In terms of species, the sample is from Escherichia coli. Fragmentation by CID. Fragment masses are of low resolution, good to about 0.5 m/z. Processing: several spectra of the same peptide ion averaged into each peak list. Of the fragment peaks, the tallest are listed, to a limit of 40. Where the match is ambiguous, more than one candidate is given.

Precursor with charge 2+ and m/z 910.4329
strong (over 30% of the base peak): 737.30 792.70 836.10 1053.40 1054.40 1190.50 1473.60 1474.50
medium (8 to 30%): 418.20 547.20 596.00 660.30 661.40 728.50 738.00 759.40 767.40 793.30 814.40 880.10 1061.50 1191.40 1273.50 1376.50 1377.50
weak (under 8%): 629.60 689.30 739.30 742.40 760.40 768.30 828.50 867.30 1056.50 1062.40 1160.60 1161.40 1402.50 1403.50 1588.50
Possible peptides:
- SMQPWHFFVIEGEGR: 99%
Mods: none; Molecular formula: C84H118N22O22S; Theoretical neutral mass: 1818.8512 Da
Labelled peaks:
y4 418.20
y5 547.20
y10²⁺ 596.00
y6 660.30
y6 isotope 661.40
y11²⁺ 689.30
y12-H2O²⁺ 728.50
y12²⁺ 737.30
a6 739.30
y7-NH3 742.40
y7 759.40
y7 isotope 760.40
b6 767.40
b6 isotope 768.30
b14-H2O²⁺ 814.40
y14²⁺ 867.30
y9 1053.40
y9 isotope 1054.40
b8 1061.50
b8 isotope 1062.40
b9 1160.60
b9 isotope 1161.40
y10 1190.50
y10 isotope 1191.40
b10 1273.50
y11 1376.50
y11 isotope 1377.50
b11 1402.50
b11 isotope 1403.50
y12 1473.60
y12 isotope 1474.50
b13 1588.50